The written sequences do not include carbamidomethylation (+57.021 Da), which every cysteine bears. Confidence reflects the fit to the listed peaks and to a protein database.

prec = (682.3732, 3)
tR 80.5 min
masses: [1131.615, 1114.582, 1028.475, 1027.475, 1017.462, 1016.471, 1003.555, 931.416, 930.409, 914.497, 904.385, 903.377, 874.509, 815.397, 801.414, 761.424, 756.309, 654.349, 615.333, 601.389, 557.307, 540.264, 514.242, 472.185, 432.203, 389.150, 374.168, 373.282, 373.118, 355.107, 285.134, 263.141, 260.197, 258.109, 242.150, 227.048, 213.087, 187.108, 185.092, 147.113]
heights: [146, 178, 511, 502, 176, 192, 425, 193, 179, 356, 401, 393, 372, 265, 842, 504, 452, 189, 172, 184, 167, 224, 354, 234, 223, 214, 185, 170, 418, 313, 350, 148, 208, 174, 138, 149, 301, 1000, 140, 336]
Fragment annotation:
y1: 147.113
y2: 260.197
y3: 373.282
int LCD: 389.150
y9-H2O++: 557.307
y5: 601.389
b6: 654.349
y6: 761.424
b7: 801.414
y7: 874.509
b8: 914.497
y8: 1003.555
y9-NH3: 1114.582
y9: 1131.615
Match: ADLKPEFIQELCDIILK
How sure: 99%
Other candidates: none close
Chemical formula: C93H153N21O28S; Calculated mass: 2044.0915 Da; Mass error: +3.1 ppm; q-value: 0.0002; From protein: Tubulin-specific chaperone D (PSYICH_LOCUS5068, A0A9P0CS42); Taxon: Psylliodes chrysocephalus; Order not shown by the fragments: A1-E6, D13-I14

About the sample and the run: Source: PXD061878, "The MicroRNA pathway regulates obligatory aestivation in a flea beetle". The sample material stems from Psylliodes chrysocephalus. Sample details: material: whole body, adult females (pool of 4). Digestion protease: trypsin. Acquisition: HCD on Q Exactive.